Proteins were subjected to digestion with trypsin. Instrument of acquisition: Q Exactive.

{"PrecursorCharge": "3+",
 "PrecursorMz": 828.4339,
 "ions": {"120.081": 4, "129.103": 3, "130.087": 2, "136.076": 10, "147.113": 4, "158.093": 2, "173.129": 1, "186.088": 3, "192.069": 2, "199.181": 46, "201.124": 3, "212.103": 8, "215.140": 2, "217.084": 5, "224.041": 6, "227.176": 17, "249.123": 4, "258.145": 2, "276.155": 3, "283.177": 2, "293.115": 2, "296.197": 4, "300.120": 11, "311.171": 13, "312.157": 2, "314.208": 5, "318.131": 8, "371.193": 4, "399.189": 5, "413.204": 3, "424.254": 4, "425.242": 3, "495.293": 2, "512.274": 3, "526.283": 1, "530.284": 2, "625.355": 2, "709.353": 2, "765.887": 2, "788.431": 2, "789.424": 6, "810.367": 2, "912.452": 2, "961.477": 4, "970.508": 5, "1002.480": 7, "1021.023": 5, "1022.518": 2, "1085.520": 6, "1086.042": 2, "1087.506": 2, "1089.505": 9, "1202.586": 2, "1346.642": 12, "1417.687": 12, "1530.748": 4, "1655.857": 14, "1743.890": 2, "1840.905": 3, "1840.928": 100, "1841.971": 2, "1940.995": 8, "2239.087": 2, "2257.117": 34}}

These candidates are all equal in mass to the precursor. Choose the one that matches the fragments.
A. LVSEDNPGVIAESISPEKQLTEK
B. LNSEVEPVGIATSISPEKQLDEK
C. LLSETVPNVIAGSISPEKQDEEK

Candidate C.

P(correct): 99%
Ions assigned: 129.10 -> y1-H2O; 130.09 -> y1-NH3; 147.11 -> y1; 173.13 -> LS-CO internal; 199.18 -> a2; 201.12 -> LS internal; 212.10 -> PN internal; 217.08 -> SE internal; 227.18 -> b2; 258.15 -> y2-H2O; 276.16 -> y2; 296.20 -> b3-H2O; 300.12 -> SET-H2O internal; 311.17 -> VPN internal; 314.21 -> b3; 318.13 -> SET internal; 424.25 -> PNVI internal; 425.24 -> b4-H2O; 495.29 -> PNVIA internal; 526.28 -> b5-H2O; 625.36 -> b6-H2O; 709.35 -> y13^2+; 765.89 -> y14^2+; 912.45 -> y17-NH3^2+; 970.51 -> y18^2+; 1002.48 -> y8; 1021.02 -> y19^2+; 1089.51 -> y9; 1202.59 -> y10; 1346.64 -> y12; 1417.69 -> y13; 1530.75 -> y14; 1743.89 -> y16; 1840.93 -> y17; 2239.09 -> y21-H2O; 2257.12 -> y21